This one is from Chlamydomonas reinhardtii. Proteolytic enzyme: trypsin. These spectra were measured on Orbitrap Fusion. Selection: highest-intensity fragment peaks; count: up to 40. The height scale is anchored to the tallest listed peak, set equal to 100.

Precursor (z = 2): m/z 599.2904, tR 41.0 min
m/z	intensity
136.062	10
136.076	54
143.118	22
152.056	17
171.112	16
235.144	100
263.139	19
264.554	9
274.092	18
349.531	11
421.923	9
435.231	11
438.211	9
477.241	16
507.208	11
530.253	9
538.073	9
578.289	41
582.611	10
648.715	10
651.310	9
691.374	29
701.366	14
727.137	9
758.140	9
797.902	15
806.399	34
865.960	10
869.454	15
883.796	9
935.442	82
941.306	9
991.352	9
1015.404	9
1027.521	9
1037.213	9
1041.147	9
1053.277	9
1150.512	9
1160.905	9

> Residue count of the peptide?
10 amino acid residues.

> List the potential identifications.
YVEDITSTNR
Estimated probability: 99%

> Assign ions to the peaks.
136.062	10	?
136.076	54	immonium Y
143.118	22	?
152.056	17	?
171.112	16	?
235.144	100	a_2
263.139	19	b_2
264.554	9	?
274.092	18	?
349.531	11	?
421.923	9	?
435.231	11	?
438.211	9	?
477.241	16	y_4
507.208	11	b_4
530.253	9	?
538.073	9	?
578.289	41	y_5
582.611	10	?
648.715	10	?
651.310	9	?
691.374	29	y_6
701.366	14	?
727.137	9	?
758.140	9	?
797.902	15	?
806.399	34	y_7
865.960	10	?
869.454	15	?
883.796	9	?
935.442	82	y_8
941.306	9	?
991.352	9	?
1015.404	9	?
1027.521	9	?
1037.213	9	?
1041.147	9	?
1053.277	9	?
1150.512	9	?
1160.905	9	?

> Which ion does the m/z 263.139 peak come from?
The peak at m/z 263.139 is the ion b_2, which here means the first 2 residues (YV), charge 1+.